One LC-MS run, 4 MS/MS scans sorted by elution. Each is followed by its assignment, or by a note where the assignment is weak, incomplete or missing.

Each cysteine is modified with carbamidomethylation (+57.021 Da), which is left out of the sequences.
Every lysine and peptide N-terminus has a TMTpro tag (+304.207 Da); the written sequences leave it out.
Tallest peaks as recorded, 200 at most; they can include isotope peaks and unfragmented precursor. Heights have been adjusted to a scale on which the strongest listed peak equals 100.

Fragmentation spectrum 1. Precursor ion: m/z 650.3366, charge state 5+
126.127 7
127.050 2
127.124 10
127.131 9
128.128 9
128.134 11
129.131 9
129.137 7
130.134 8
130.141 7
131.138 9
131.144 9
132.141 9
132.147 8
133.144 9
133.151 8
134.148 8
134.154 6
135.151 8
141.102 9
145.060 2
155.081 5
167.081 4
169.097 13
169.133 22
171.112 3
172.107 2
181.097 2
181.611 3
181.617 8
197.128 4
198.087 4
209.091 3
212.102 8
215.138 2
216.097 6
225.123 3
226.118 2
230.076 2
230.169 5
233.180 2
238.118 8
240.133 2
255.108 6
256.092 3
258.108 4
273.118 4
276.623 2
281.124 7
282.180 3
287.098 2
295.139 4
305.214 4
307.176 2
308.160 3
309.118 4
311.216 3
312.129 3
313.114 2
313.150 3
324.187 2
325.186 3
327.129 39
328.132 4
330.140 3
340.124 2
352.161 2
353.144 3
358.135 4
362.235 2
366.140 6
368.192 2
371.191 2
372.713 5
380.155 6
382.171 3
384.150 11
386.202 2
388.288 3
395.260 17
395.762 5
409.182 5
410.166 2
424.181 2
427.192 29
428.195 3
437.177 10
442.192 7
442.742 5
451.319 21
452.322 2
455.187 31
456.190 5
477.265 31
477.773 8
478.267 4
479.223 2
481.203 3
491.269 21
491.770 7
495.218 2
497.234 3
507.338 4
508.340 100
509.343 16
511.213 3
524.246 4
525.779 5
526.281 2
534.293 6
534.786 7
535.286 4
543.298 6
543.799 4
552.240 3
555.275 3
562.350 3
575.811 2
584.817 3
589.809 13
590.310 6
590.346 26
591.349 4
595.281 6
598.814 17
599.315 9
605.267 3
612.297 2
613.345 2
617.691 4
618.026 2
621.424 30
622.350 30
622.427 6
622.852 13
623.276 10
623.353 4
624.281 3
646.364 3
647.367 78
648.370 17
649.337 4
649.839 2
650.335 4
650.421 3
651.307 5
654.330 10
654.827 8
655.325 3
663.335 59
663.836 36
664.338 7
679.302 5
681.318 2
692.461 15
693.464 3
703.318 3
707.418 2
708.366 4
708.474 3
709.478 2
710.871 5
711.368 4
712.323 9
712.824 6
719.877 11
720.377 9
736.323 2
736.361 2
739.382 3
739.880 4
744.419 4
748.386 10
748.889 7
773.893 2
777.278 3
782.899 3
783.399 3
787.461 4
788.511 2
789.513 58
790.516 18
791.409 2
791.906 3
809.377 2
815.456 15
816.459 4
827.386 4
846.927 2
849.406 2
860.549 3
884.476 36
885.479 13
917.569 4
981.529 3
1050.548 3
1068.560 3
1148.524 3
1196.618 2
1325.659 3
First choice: GDLGPAS(ph)PSQELGSQPVPGGDGAPALGK
Est. probability: 0.99
Lower-ranked matches: none close
Taxon: Homo sapiens
Order taken from the database: S7-V17, P18-D21
Annotated peaks: 451.319 is y1 | 508.340 is y2 | 621.424 is y3 | 311.216 is y3(2+) | 692.461 is y4 | 789.513 is y5 | 395.260 is y5(2+) | 860.549 is y6 | 917.569 is y7 | 622.350 is y11(2+) | 362.235 is b1 | 477.265 is b2 | 590.346 is b3 | 647.367 is b4 | 744.419 is b5 | 815.456 is b6 | 613.345 is y11-H2O(2+) | 884.476 is b7-H3PO4 | 981.529 is b8-H3PO4 | 1068.560 is b9-H3PO4 | 1148.524 is b9-H2O | 1196.618 is b10-H3PO4 | 1325.659 is b11-H3PO4 | 562.350 is a3 | 787.461 is a6 | 650.335 is precursor(5+) | 127.050 is internal GS-H2O | 141.102 is internal PA-CO | 145.060 is internal GS | 155.081 is internal GP | 169.097 is internal PA | 169.133 is internal PV-CO | 171.112 is internal LG | 197.128 is internal PV | 198.087 is internal SQ-H2O | 212.102 is internal PGG | 216.097 is internal SQ | 226.118 is internal QP | 230.076 is internal GGD | 240.133 is internal APA | 255.108 is internal GSQ-H2O | 258.108 is internal QE | 273.118 is internal GSQ | 282.180 is internal PAL | 287.098 is internal GGDG | 295.139 is internal PSQ-H2O | 313.150 is internal PSQ | 325.186 is internal QPV | 327.129 is internal PGGD | 371.191 is internal QEL | 384.150 is internal PGGDG | 386.202 is internal LGSQ | 442.192 is internal PSQE | 455.187 is internal PGGDGA | 555.275 is internal PSQEL | 612.297 is internal PSQELG | 305.214 is whole tag | 126.127 is reporter ion | 127.124 is reporter ion | 127.131 is reporter ion | 128.128 is reporter ion | 128.134 is reporter ion | 129.131 is reporter ion | 129.137 is reporter ion | 130.134 is reporter ion | 130.141 is reporter ion | 131.138 is reporter ion | 131.144 is reporter ion | 132.141 is reporter ion | 132.147 is reporter ion | 133.144 is reporter ion | 133.151 is reporter ion | 134.148 is reporter ion | 134.154 is reporter ion | 135.151 is reporter ion | 328.132 is internal PGGD+i | 395.762 is y5(2+)+i | 452.322 is y1+i | 456.190 is internal PGGDGA+i | 478.267 is b2+i | 509.343 is y2+i | 591.349 is b3+i | 622.427 is y3+i | 622.852 is y11(2+)+i | 623.353 is y11(2+)+2i | 648.370 is b4+i | 693.464 is y4+i | 790.516 is y5+i | 816.459 is b6+i | 885.479 is b7-H3PO4+i

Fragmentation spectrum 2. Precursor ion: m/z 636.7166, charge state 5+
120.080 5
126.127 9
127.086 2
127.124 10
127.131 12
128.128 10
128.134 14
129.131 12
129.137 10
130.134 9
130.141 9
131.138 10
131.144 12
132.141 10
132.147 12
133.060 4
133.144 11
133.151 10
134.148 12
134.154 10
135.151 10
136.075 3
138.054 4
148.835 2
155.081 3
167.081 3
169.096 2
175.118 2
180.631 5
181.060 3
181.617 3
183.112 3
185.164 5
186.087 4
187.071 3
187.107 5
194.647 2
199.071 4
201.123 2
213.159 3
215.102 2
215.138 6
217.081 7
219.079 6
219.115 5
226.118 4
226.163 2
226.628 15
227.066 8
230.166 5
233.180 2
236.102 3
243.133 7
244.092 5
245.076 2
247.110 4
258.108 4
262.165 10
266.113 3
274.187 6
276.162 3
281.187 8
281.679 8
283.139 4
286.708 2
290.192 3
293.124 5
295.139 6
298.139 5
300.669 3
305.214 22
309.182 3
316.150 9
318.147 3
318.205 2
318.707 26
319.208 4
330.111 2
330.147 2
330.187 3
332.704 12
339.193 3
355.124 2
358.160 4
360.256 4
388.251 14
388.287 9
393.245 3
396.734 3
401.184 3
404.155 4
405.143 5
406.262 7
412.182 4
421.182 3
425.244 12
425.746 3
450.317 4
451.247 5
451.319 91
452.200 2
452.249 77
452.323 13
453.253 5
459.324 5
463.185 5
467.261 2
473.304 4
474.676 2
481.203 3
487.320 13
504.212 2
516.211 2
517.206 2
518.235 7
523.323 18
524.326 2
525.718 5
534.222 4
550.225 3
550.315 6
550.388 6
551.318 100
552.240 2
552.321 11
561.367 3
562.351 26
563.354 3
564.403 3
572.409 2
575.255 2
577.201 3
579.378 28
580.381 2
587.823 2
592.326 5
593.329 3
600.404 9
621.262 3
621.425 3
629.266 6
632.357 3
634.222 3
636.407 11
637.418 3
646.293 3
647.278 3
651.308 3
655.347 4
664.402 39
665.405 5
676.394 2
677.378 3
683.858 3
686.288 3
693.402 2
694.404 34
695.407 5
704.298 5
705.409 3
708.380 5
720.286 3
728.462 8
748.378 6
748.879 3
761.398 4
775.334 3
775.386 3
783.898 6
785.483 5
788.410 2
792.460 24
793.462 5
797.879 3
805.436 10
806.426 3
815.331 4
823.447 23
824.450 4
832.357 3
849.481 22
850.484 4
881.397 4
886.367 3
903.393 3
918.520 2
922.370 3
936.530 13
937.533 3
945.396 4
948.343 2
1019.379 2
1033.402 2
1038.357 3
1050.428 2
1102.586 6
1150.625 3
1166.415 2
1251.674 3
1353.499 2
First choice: M(ox)VIQGPSS(ph)PQGEAM(ox)VTDVLEDQK
Est. probability: 0.70
Lower-ranked matches: M(ox)VIQGPS(ph)SPQGEAM(ox)VTDVLEDQK, 0.25
Taxon: Homo sapiens
Annotated peaks, assuming the first: 451.319 is y1 | 226.163 is y1(2+) | 579.378 is y2 | 290.192 is y2(2+) | 694.404 is y3 | 823.447 is y4 | 936.530 is y5 | 1150.625 is y7 | 1251.674 is y8 | 452.249 is b1 | 551.318 is b2 | 664.402 is b3 | 792.460 is b4 | 849.481 is b5 | 561.367 is y2-H2O | 562.351 is y2-NH3 | 281.679 is y2-NH3(2+) | 676.394 is y3-H2O | 677.378 is y3-NH3 | 339.193 is y3-NH3(2+) | 805.436 is y4-H2O | 806.426 is y4-NH3 | 918.520 is y5-H2O | 487.320 is b2-CH4SO | 600.404 is b3-CH4SO | 728.462 is b4-CH4SO | 785.483 is b5-CH4SO | 1102.586 is b8-H3PO4 | 523.323 is a2 | 127.086 is internal GP-CO | 155.081 is internal GP | 183.112 is internal VT-H2O | 185.164 is internal VI-CO | 186.087 is internal QG | 187.071 is internal GE | 187.107 is internal DV-CO | 199.071 is internal TD-H2O | 201.123 is internal VT | 213.159 is internal VI | 215.102 is internal DV | 215.138 is internal LE-CO | 217.081 is internal TD | 219.079 is internal AM(ox) | 219.115 is internal M(ox)V-CO | 226.118 is internal PQ | 227.066 is internal ED-H2O | 243.133 is internal LE | 244.092 is internal DQ | 245.076 is internal ED | 247.110 is internal M(ox)V | 258.108 is internal GEA | 283.139 is internal QGP | 298.139 is internal VTD-H2O | 316.150 is internal VTD | 318.147 is internal AM(ox)V | 358.160 is internal LED | 405.143 is internal GEAM(ox) | 412.182 is internal PQGE | 463.185 is internal M(ox)VTD | 577.201 is internal PSS(ph)PQ | 634.222 is internal PSS(ph)PQG | 305.214 is whole tag | 126.127 is reporter ion | 127.124 is reporter ion | 127.131 is reporter ion | 128.128 is reporter ion | 128.134 is reporter ion | 129.131 is reporter ion | 129.137 is reporter ion | 130.134 is reporter ion | 130.141 is reporter ion | 131.138 is reporter ion | 131.144 is reporter ion | 132.141 is reporter ion | 132.147 is reporter ion | 133.144 is reporter ion | 133.151 is reporter ion | 134.148 is reporter ion | 134.154 is reporter ion | 135.151 is reporter ion | 452.323 is y1+i | 453.253 is b1+i | 524.326 is a2+i | 552.321 is b2+i | 563.354 is y2-NH3+i | 580.381 is y2+i | 665.405 is b3+i | 695.407 is y3+i | 793.462 is b4+i | 824.450 is y4+i | 850.484 is b5+i | 937.533 is y5+i

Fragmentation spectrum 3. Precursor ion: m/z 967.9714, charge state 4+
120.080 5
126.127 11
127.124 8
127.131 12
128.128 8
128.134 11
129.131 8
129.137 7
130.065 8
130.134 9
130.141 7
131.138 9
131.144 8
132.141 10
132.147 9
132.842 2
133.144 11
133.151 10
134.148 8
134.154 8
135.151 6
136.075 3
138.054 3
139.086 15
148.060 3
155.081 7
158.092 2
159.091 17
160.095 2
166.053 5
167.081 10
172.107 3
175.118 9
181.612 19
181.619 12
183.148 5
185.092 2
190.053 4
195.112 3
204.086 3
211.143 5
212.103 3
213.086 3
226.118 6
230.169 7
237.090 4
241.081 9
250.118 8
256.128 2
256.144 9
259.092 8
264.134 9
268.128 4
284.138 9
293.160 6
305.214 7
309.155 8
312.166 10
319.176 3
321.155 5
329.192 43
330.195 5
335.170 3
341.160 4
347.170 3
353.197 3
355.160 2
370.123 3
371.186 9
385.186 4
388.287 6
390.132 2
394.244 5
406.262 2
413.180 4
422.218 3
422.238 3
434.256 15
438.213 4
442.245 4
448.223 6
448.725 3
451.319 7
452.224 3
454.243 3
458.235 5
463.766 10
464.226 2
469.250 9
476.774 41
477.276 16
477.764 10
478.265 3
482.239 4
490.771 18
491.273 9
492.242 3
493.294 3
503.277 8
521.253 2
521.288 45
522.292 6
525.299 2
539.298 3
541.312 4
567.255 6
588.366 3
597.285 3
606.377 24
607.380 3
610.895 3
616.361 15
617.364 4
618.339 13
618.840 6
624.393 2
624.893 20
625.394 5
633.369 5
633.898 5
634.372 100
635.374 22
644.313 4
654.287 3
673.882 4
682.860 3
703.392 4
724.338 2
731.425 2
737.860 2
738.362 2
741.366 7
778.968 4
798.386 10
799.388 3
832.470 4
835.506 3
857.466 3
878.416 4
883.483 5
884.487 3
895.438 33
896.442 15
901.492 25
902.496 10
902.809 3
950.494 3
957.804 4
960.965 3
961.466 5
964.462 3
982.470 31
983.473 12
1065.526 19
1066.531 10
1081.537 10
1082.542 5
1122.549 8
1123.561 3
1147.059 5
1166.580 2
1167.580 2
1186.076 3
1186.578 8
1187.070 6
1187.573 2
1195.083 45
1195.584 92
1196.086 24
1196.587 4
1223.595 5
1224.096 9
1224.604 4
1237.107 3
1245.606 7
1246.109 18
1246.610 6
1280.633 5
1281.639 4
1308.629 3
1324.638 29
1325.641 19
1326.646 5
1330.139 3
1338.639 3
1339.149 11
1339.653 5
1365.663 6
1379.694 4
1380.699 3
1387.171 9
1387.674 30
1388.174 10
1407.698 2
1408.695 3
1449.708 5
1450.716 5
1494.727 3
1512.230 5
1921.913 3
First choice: ESLPTS(ph)PPWTPGASRPPSSLDGWVSPGPWEPGR
Est. probability: 0.95
Lower-ranked matches: none close
Taxon: Homo sapiens
Order taken from the database: S6-P7, P11-R15, P16-D21, G22-W23, P31-G32
Annotated peaks: 175.118 is y1 | 329.192 is y3 | 458.235 is y4 | 644.313 is y5 | 741.366 is y6 | 371.186 is y6(2+) | 798.386 is y7 | 895.438 is y8 | 448.223 is y8(2+) | 982.470 is y9 | 1081.537 is y10 | 1324.638 is y12 | 960.965 is y18(2+) | 1195.083 is y23(2+) | 1245.606 is y24(2+) | 1338.639 is y25(2+) | 1387.171 is y26(2+) | 434.256 is b1 | 521.288 is b2 | 634.372 is b3 | 731.425 is b4 | 832.470 is b5 | 158.092 is y1-NH3 | 312.166 is y3-NH3 | 724.338 is y6-NH3 | 878.416 is y8-NH3 | 964.462 is y9-H2O | 1186.076 is y23-H2O(2+) | 1186.578 is y23-NH3(2+) | 1330.139 is y25-NH3(2+) | 503.277 is b2-H2O | 616.361 is b3-H2O | 901.492 is b6-H3PO4 | 406.262 is a1 | 493.294 is a2 | 606.377 is a3 | 155.081 is internal PG | 167.081 is internal PS-H2O | 183.148 is internal LP-CO | 185.092 is internal PS | 195.112 is internal PP | 211.143 is internal LP | 226.118 is internal PGA | 256.128 is internal TPG | 256.144 is internal PW-CO | 284.138 is internal PW | 341.160 is internal GPW | 385.186 is internal PWT | 413.180 is internal PWE | 438.213 is internal PGPW | 469.250 is internal PGASR | 482.239 is internal PPWT | 567.255 is internal PGPWE | 597.285 is internal PPSSLD | 159.091 is imm. W | 305.214 is whole tag | 126.127 is reporter ion | 127.124 is reporter ion | 127.131 is reporter ion | 128.128 is reporter ion | 128.134 is reporter ion | 129.131 is reporter ion | 129.137 is reporter ion | 130.134 is reporter ion | 130.141 is reporter ion | 131.138 is reporter ion | 131.144 is reporter ion | 132.141 is reporter ion | 132.147 is reporter ion | 133.144 is reporter ion | 133.151 is reporter ion | 134.148 is reporter ion | 134.154 is reporter ion | 135.151 is reporter ion | 160.095 is imm. W+i | 330.195 is y3+i | 448.725 is y8(2+)+i | 522.292 is b2+i | 607.380 is a3+i | 617.364 is b3-H2O+i | 635.374 is b3+i | 799.388 is y7+i | 896.442 is y8+i | 902.496 is b6-H3PO4+i | 961.466 is y18(2+)+i | 983.473 is y9+i | 1082.542 is y10+i | 1187.070 is y23-NH3(2+)+i | 1187.573 is y23-NH3(2+)+2i | 1195.584 is y23(2+)+i | 1196.086 is y23(2+)+2i | 1196.587 is y23(2+)+3i | 1246.109 is y24(2+)+i | 1246.610 is y24(2+)+2i | 1325.641 is y12+i | 1326.646 is y12+2i

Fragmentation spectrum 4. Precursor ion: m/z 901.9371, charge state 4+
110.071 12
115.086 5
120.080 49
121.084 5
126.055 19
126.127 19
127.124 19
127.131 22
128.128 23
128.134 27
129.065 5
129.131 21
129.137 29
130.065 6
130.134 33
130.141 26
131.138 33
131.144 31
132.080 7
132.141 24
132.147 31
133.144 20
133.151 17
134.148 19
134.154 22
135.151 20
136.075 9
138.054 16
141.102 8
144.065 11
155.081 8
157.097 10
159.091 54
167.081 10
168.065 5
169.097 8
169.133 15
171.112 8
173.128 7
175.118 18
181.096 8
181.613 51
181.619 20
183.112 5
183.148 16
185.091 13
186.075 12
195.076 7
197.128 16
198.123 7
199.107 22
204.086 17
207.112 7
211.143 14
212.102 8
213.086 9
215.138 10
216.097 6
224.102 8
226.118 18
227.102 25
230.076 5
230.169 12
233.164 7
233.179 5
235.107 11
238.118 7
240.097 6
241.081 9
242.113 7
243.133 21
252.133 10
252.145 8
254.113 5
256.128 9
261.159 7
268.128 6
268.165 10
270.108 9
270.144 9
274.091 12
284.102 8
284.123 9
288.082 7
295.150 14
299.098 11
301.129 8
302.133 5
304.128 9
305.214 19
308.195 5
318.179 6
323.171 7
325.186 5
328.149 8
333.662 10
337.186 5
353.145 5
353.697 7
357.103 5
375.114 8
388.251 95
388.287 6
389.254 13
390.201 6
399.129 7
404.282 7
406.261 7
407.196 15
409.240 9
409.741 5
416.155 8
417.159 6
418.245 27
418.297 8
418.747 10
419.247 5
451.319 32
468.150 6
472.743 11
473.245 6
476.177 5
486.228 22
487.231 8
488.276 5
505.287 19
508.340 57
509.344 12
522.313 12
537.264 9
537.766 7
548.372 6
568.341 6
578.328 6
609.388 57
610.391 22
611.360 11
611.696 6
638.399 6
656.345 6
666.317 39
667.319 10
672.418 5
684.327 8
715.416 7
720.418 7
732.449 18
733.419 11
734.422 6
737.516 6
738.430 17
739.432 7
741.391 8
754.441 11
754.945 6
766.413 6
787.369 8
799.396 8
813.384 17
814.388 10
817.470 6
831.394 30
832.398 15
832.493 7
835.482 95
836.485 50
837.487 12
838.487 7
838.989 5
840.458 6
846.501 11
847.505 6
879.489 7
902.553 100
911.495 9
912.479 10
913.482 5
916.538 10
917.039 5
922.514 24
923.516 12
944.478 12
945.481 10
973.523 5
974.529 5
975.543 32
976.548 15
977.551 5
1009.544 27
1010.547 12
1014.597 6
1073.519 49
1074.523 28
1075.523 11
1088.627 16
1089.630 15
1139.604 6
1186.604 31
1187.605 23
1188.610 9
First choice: T(ph)PTFLEIWNDSVDGDSFSSLSSPETGK
Est. probability: 0.99
Lower-ranked matches: none close
Taxon: Homo sapiens
Order taken from the database: P2-T3, W8-L20
Annotated peaks: 451.319 is y1 | 508.340 is y2 | 609.388 is y3 | 738.430 is y4 | 835.482 is y5 | 418.245 is y5(2+) | 922.514 is y6 | 1009.544 is y7 | 486.228 is b1 | 684.327 is b3 | 831.394 is b4 | 944.478 is b5 | 1073.519 is b6 | 1186.604 is b7 | 720.418 is y4-H2O | 817.470 is y5-H2O | 409.240 is y5-H2O(2+) | 666.317 is b3-H2O | 733.419 is b4-H3PO4 | 813.384 is b4-H2O | 846.501 is b5-H3PO4 | 975.543 is b6-H3PO4 | 1088.627 is b7-H3PO4 | 157.097 is internal SP-CO | 167.081 is internal SP-H2O | 171.112 is internal PT-CO | 181.096 is internal PT-H2O | 185.091 is internal SP | 199.107 is internal PT | 207.112 is internal SF-CO | 215.138 is internal LE-CO | 227.102 is internal PE | 230.076 is internal ND | 233.164 is internal FL-CO | 235.107 is internal SF | 243.133 is internal LE | 261.159 is internal FL | 284.123 is internal DSV-H2O | 288.082 is internal DGD | 301.129 is internal WN | 302.133 is internal DSV | 328.149 is internal PET | 375.114 is internal DGDS | 390.201 is internal FLE | 416.155 is internal WND | 417.159 is internal DSVD | 120.080 is imm. F | 159.091 is imm. W | 305.214 is whole tag | 126.127 is reporter ion | 127.124 is reporter ion | 127.131 is reporter ion | 128.128 is reporter ion | 128.134 is reporter ion | 129.131 is reporter ion | 129.137 is reporter ion | 130.134 is reporter ion | 130.141 is reporter ion | 131.138 is reporter ion | 131.144 is reporter ion | 132.141 is reporter ion | 132.147 is reporter ion | 133.144 is reporter ion | 133.151 is reporter ion | 134.148 is reporter ion | 134.154 is reporter ion | 135.151 is reporter ion | 121.084 is imm. F+i | 409.741 is y5-H2O(2+)+i | 418.747 is y5(2+)+i | 419.247 is y5(2+)+2i | 487.231 is b1+i | 509.344 is y2+i | 610.391 is y3+i | 667.319 is b3-H2O+i | 734.422 is b4-H3PO4+i | 739.432 is y4+i | 814.388 is b4-H2O+i | 832.398 is b4+i | 836.485 is y5+i | 837.487 is y5+2i | 838.487 is y5+3i | 847.505 is b5-H3PO4+i | 923.516 is y6+i | 945.481 is b5+i | 976.548 is b6-H3PO4+i | 977.551 is b6-H3PO4+2i | 1010.547 is y7+i | 1074.523 is b6+i | 1075.523 is b6+2i | 1089.630 is b7-H3PO4+i | 1187.605 is b7+i | 1188.610 is b7+2i

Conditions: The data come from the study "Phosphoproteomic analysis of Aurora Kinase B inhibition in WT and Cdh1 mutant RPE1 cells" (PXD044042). The specimen is from Homo sapiens. Sample conditions: strain: RPE1; material: cells; tmt mix: wild type and Cdh1 mutant, barasertib and untreated. Proteolysis: trypsin. Run on Orbitrap Eclipse, fragmented with HCD.